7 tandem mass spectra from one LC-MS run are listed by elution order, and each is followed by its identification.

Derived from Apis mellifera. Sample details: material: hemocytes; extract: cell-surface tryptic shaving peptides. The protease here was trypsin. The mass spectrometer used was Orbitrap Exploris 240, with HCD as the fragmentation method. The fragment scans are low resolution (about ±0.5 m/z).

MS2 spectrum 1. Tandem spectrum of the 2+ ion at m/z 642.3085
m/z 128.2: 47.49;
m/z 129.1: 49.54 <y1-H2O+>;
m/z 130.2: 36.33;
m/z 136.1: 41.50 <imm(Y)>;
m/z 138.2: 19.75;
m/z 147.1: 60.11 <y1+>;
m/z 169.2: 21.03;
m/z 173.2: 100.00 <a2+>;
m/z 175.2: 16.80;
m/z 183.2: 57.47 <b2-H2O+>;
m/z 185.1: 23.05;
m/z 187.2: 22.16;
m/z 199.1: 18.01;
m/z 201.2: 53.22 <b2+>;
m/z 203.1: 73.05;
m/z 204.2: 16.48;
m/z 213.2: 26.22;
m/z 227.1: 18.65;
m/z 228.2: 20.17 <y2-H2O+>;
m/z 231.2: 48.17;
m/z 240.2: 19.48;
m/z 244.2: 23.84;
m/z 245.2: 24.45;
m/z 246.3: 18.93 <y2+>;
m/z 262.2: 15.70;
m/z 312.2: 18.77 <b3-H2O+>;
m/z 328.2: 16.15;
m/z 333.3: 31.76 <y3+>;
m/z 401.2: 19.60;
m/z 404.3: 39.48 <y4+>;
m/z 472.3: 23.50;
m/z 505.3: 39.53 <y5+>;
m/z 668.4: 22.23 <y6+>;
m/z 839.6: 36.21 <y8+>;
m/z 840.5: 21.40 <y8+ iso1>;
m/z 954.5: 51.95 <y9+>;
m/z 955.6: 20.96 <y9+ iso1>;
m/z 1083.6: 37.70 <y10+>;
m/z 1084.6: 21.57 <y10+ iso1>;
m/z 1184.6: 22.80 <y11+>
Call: VTEDGNYTASVK (0.99)
Elemental formula: C54H86N14O22; Matched intensity: 59%; Cleavages seen: 10 of 11; Species: Apis mellifera; Specificity: one end was not made by the enzyme

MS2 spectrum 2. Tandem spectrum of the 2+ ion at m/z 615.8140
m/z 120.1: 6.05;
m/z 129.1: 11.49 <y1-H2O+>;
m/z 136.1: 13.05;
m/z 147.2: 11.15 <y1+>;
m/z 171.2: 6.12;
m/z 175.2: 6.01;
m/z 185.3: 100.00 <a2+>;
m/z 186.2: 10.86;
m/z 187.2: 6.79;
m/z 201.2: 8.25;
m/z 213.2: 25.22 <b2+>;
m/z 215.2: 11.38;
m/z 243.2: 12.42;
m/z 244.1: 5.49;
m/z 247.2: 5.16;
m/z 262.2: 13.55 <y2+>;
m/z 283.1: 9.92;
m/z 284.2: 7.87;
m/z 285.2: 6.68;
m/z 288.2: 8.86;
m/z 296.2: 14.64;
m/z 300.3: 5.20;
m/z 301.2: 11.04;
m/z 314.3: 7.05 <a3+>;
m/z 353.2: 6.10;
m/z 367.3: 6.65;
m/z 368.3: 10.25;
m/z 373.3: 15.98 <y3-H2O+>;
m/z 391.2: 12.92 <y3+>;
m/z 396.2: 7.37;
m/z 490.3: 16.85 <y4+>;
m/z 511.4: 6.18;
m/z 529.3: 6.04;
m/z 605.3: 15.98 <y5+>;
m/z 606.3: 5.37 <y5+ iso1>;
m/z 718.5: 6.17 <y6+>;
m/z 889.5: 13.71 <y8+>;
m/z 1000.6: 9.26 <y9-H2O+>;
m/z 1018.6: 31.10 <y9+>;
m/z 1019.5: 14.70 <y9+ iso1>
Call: VIEGNIDVEDK (0.99)
Elemental formula: C52H87N13O21; Matched intensity: 61%; Cleavages seen: 8 of 10; Species: Apis mellifera; Specificity: one end was not made by the enzyme

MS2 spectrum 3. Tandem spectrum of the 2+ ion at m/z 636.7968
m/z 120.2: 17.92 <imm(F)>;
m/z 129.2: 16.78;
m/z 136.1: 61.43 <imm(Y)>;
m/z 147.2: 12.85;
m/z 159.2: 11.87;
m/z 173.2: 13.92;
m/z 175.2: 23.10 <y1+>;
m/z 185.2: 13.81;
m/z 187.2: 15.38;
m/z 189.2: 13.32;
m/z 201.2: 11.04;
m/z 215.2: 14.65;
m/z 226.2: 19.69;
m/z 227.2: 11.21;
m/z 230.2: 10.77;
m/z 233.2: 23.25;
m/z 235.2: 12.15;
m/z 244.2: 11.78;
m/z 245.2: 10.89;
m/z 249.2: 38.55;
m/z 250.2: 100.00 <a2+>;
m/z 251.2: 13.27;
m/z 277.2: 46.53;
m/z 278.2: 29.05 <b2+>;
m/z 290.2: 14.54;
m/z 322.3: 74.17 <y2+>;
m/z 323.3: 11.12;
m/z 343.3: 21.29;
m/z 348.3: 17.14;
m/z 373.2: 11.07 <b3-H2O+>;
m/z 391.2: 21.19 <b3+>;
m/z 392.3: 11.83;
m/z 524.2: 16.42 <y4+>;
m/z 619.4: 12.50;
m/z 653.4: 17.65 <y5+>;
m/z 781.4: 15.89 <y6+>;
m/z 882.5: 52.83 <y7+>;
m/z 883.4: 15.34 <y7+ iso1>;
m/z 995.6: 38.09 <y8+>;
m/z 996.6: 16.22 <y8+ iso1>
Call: NYLTQESDFR (0.99)
Elemental formula: C55H81N15O20; Matched intensity: 55%; Cleavages seen: 7 of 9; Specificity: one end was not made by the enzyme

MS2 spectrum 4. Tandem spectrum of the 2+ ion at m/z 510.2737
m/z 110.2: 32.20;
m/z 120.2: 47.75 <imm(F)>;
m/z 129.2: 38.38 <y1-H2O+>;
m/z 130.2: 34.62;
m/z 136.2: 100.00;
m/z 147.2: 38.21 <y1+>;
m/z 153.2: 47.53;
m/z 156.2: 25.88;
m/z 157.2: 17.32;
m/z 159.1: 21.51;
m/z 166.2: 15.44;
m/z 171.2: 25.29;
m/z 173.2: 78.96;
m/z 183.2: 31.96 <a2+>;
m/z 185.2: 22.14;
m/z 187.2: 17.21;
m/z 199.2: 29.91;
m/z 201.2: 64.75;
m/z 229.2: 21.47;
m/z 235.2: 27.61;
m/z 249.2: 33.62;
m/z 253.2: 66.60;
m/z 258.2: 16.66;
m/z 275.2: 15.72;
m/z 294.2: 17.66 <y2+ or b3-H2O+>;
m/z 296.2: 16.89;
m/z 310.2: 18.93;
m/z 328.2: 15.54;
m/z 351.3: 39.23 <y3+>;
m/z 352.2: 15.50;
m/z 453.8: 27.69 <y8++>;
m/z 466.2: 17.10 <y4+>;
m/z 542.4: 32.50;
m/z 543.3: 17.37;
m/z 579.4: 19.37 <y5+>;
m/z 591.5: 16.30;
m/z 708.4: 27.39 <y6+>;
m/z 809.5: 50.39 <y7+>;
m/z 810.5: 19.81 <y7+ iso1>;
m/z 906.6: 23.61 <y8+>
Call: IPTELDGFK (0.99)
Elemental formula: C47H74N10O15; Matched intensity: 32%; Cleavages seen: 7 of 8; Species: Apis mellifera; Specificity: one end was not made by the enzyme

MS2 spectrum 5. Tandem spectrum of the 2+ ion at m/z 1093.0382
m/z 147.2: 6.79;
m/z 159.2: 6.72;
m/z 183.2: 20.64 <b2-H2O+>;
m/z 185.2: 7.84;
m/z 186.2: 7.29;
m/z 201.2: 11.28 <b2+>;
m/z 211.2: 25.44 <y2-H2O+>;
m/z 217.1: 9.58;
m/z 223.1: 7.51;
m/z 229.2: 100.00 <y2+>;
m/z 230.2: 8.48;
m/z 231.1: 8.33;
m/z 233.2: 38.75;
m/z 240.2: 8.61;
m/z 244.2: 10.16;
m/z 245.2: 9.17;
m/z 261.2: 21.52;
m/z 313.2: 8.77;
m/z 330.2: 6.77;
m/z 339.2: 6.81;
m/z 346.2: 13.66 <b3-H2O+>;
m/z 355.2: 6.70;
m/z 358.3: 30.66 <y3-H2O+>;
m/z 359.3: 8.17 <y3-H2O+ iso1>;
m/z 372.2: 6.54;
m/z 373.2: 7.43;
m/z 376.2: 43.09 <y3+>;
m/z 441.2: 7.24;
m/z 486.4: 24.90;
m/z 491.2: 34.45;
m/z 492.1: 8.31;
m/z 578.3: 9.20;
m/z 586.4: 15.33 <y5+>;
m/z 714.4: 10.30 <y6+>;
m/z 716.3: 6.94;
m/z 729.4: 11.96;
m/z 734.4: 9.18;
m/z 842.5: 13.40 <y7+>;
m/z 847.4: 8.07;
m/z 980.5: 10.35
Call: ISYPYDDSSSIDQKPLFPL (0.90)
Elemental formula: C101H149N21O33; Matched intensity: 47%; Cleavages seen: 6 of 18; Species: Apis mellifera; Specificity: one end was not made by the enzyme

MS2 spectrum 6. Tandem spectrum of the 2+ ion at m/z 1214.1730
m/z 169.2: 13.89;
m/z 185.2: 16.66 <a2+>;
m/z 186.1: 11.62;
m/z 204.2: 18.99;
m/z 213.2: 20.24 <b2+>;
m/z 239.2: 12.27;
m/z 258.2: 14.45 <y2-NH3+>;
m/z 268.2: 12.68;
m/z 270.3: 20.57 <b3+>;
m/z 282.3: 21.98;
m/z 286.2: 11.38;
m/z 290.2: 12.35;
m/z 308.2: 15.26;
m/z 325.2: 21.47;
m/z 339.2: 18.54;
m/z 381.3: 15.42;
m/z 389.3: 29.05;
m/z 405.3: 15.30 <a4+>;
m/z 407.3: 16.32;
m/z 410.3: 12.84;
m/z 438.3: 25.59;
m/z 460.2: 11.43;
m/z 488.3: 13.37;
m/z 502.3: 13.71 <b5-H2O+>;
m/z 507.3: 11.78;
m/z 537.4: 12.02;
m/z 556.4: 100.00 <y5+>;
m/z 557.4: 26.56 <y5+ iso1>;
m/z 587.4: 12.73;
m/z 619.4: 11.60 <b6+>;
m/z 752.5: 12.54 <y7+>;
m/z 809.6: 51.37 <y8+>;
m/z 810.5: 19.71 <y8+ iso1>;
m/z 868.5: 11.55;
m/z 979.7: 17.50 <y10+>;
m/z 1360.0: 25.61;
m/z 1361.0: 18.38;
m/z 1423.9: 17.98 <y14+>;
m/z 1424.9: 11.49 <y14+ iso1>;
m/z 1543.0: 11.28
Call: LVGYSVVGVEPSIM(ox)GIGPVPAIQK at M+1 (0.90)
Elemental formula: C111H184N26O32S; Matched intensity: 48%; Cleavages seen: 8 of 23; Species: Apis mellifera

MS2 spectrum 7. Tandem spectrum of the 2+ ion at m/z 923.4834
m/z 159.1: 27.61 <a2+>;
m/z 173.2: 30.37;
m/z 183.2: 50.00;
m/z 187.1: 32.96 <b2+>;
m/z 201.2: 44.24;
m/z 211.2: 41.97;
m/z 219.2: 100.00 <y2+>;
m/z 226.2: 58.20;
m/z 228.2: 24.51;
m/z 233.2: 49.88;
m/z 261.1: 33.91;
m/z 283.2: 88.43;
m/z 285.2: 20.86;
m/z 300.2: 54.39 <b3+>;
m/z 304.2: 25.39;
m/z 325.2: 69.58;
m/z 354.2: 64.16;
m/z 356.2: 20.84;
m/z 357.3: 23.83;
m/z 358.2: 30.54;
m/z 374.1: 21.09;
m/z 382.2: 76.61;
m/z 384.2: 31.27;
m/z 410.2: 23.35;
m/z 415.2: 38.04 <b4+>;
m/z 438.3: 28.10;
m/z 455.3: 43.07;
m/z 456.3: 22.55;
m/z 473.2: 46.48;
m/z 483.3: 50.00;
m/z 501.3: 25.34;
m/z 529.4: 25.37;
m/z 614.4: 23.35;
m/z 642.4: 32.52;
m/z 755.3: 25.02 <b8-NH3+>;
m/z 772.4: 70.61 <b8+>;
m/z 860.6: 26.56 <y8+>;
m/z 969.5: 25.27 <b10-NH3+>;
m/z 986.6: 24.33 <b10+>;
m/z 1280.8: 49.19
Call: DAIDSGNVITPQGVFLSL (0.90)
Elemental formula: C82H132N20O28; Matched intensity: 27%; Cleavages seen: 6 of 17; Species: Apis mellifera; Specificity: one end was not made by the enzyme